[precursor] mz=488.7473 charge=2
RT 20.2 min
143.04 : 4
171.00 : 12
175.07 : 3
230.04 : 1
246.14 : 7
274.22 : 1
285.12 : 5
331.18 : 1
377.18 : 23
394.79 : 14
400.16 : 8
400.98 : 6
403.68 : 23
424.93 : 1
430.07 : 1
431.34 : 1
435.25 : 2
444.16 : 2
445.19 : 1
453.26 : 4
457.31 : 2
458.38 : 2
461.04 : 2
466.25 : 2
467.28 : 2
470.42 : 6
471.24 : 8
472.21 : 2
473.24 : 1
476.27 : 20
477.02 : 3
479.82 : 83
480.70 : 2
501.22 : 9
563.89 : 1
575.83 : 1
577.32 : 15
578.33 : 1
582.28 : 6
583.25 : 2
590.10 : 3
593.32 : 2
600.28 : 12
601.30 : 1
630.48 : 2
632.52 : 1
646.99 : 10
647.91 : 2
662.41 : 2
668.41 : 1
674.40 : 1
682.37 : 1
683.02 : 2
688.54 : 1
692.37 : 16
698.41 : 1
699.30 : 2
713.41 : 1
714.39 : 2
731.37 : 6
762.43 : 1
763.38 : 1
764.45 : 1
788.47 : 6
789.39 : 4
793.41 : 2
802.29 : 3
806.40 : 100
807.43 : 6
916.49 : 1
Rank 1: AVNDTVMAR
Estimated probability: 0.99
Modifications: none; Bonds covered: 8 of 8; Order taken from the database: none
Interpreted peaks: y7 806.40, parent-H2O 2+ 479.82, y7 2+ 403.68, y3 377.18, y4 476.27, y6 692.37, y5 577.32, y7-H2O 2+ 394.79, b2 171.00, b6 600.28, b5 501.22, b4 400.16, y2 246.14, y7-H2O 788.47, y7 isotope 807.43, b7 731.37, b6-H2O 582.28, b3 285.12, a2 143.04, y8 2+ 453.26, y1 175.07, b8 802.29, y8-H2O 2+ 444.16, y5 isotope 578.33, b6 isotope 601.30

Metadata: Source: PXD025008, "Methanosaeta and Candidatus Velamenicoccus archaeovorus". Experimental condition: run type: fraction series; organism: Methanosaeta and Candidatus Velamenicoccus archaeovorus (enrichment culture); material: cells; medium: methanogenic medium with limonene as carbon source; extract: 10 000 S pellet (10kS cells); fraction: gel slice 01. Proteolytic enzyme: trypsin. Acquired on LTQ Orbitrap Velos with CID. Fragment masses are of low resolution, good to about 0.5 m/z.